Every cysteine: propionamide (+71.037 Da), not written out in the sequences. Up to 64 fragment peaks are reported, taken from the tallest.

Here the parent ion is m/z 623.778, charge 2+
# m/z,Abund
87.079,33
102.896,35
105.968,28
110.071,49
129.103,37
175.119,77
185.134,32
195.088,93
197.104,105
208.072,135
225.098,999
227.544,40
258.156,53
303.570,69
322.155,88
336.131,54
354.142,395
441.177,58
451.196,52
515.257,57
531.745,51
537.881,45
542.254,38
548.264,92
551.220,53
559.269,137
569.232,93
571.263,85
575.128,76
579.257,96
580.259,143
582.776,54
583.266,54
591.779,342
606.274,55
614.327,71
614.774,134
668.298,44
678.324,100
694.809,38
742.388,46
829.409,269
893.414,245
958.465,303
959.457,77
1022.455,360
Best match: SHESQVQEM(ox)R - 0.99
Molecular formula: C48H79N17O20S
Monoisotopic mass: 1245.5408 Da
Explained intensity: 75%
Precursor neutral mass: 1245.541 Da
What each peak is:
m/z 225.098: b2
m/z 354.142: b3
m/z 1022.455: y8
m/z 591.779: precursor-CH4SO++
m/z 958.465: y8-CH4SO
m/z 893.414: y7
m/z 580.259: y9++
m/z 614.774: precursor-H2O++
m/z 197.104: a2
m/z 678.324: y5
m/z 579.257: y4
m/z 569.232: b5
m/z 548.264: y9-CH4SO++
m/z 322.155: y2
m/z 571.263: y9-H2O++
m/z 175.119: y1
m/z 614.327: y5-CH4SO
m/z 441.177: b4
m/z 515.257: y4-CH4SO
m/z 336.131: b3-H2O
m/z 551.220: b5-H2O
m/z 258.156: y2-CH4SO
m/z 451.196: y3
m/z 110.071: imm. H
m/z 742.388: y6-CH4SO
m/z 668.298: b6

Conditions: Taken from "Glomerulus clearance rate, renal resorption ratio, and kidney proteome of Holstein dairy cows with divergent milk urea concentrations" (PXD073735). In terms of species, the sample is from Bos taurus. The sample: strain: German Holstein; material: kidney cortex and medulla; medium: total mixed ration, 15% crude protein. The protease used was trypsin. The instrument in this experiment was Q Exactive HF.